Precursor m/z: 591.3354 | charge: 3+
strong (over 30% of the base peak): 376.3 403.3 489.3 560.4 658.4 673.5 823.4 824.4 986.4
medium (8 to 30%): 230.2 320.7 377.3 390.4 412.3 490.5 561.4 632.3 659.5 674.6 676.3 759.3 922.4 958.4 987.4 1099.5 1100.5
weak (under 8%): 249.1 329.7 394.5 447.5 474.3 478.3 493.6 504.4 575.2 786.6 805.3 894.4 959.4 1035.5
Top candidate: [+229.1629]-EDTTM[+15.9949]YLLALK[+229.1629]
Reliability: 99%
Modified residues: a TMT 6/10/11-plex tag on the N-terminus, oxidation on M5 and a TMT 6/10/11-plex tag on K11 | Error: +0.0 ppm | Share of listed intensity explained: 86% | Precursor neutral mass: 1770.984 Da
Matched peaks: 376.3 (y1); 377.3 (y1+i); 403.3 (b5-H2O^2); 412.3 (b5^2); 474.3 (b2); 489.3 (y2); 490.5 (y2+i); 493.6 (b6^2); 560.4 (y3); 561.4 (y3+i); 575.2 (b3); 658.4 (b4-H2O); 659.5 (b4-H2O+i); 673.5 (y4); 674.6 (y4+i); 676.3 (b4); 786.6 (y5); 805.3 (b5-H2O); 823.4 (b5); 824.4 (b5+i); 958.4 (a6); 986.4 (b6); 987.4 (b6+i); 1099.5 (b7); 1100.5 (b7+i)

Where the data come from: The sample originates from Mus musculus. Proteolysis was carried out with trypsin. MS used: Orbitrap Eclipse. Fragments were measured at unit resolution, so match them within 0.5 m/z.